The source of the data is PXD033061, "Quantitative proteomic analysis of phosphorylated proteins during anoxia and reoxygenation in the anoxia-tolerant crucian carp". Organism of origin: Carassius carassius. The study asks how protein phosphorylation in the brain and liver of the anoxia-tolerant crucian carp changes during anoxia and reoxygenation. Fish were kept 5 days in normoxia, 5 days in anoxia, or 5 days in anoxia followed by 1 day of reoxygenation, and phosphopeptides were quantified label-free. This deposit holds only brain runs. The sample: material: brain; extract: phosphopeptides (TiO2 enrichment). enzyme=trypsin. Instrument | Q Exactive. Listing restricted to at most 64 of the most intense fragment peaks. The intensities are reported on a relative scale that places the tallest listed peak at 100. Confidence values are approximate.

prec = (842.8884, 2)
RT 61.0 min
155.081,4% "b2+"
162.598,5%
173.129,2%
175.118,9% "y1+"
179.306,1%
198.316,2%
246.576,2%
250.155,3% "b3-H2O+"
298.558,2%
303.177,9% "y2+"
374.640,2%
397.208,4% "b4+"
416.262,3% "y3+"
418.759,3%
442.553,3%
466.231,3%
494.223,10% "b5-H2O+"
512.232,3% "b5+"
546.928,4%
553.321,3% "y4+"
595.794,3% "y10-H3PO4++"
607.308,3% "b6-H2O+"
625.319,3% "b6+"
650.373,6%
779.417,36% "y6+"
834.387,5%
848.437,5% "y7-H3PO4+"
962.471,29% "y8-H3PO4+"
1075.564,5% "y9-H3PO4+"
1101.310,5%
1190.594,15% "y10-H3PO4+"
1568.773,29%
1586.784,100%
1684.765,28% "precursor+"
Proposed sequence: GPLEDINS[Phospho]PEHIQR
Certainty: firm
Also possible: none in contention
Mods: phosphorylation on S8 | Precursor error: +0.3 ppm | Bonds covered: 9 of 13 | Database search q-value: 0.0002 | Residues the ladder does not order: G1-P2, L3-E4, N7-S8, P9-E10